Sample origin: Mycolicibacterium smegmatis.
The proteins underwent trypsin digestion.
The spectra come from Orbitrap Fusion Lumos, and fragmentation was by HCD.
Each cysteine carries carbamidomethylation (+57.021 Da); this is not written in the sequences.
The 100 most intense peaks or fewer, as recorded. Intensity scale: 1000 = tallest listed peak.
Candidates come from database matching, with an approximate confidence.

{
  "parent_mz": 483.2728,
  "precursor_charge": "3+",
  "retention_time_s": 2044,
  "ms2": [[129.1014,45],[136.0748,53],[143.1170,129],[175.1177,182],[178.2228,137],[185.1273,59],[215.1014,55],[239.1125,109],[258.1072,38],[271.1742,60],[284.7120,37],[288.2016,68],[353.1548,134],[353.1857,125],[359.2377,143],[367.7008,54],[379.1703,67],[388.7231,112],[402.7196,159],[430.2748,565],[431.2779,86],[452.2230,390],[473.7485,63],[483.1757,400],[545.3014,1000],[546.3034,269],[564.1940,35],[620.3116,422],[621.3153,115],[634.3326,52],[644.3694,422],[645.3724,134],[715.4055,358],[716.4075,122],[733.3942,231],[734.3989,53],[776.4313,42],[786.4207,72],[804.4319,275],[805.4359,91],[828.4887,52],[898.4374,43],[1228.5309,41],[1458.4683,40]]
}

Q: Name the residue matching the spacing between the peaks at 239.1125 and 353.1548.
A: Delta = 114.0423; match: asparagine (N) (residue mass 114.0429).

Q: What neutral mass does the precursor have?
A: Multiplying (m/z − 1.00728) by 3 gives a neutral mass of 1446.797 Da.

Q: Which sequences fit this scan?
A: THNVPALAVDAALR
Confidence: 0.99

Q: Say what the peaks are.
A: 175.1177 y1 | 185.1273 internal AL | 215.1014 internal VD | 239.1125 b2 | 258.1072 internal DAA | 271.1742 y2-NH3 | 288.2016 y2 | 353.1548 b3 | 359.2377 y3 | 402.7196 b8(2+) | 430.2748 y4 | 431.2779 y4 M+1 | 452.2230 b4 | 545.3014 y5 | 546.3034 y5 M+1 | 620.3116 b6 | 621.3153 b6 M+1 | 644.3694 y6 | 645.3724 y6 M+1 | 715.4055 y7 | 716.4075 y7 M+1 | 733.3942 b7 | 734.3989 b7 M+1 | 786.4207 b8-H2O | 804.4319 b8 | 805.4359 b8 M+1 | 828.4887 y8

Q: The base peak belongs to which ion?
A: For m/z 545.3014, the assignment is y5: the last 5 residues (DAALR), charge 1+.